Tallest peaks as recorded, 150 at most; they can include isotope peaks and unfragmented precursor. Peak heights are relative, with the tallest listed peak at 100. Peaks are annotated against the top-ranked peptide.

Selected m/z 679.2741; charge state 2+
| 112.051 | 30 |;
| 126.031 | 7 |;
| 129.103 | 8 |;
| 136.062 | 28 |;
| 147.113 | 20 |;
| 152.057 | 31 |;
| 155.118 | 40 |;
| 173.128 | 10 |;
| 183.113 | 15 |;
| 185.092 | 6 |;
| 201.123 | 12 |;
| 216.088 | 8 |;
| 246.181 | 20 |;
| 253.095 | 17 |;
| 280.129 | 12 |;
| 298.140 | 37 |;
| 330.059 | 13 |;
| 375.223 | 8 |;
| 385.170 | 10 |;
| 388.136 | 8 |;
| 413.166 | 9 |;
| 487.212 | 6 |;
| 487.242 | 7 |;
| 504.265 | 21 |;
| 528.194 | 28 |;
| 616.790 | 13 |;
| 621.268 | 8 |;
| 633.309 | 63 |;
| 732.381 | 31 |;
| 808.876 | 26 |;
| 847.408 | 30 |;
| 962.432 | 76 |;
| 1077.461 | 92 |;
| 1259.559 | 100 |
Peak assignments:
147.113 → y1
246.181 → y2
375.223 → y3
504.265 → y4
633.309 → y5
732.381 → y6
847.408 → y7
962.432 → y8
1077.461 → y9
129.103 → y1-H2O
487.242 → y4-NH3
183.113 → b2-H3PO4
298.140 → b3-H3PO4
413.166 → b4-H3PO4
528.194 → b5-H3PO4
253.095 → a2
388.136 → internal-EEE
Top hit: S[+79.9663]LDDDVEEEVK (firm)
Modifications: phosphorylation on S1
Chemical formula: C52H85N12O28P
Precursor mass error: +0.2 ppm
Intensity explained: 58%
Backbone bonds with an ion: 9 of 10
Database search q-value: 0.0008
Measured neutral mass: 1356.534 Da
Residues the ladder does not order: S1-L2

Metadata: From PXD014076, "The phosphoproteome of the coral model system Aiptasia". Organism: Exaiptasia diaphana. Sample conditions: material: whole anemones; extract: TiO2 phosphopeptide enrichment after high pH fractionation. Protease: trypsin. Peaks come from MaxQuant's processed lists, in which most multiply charged fragments are given as 1+.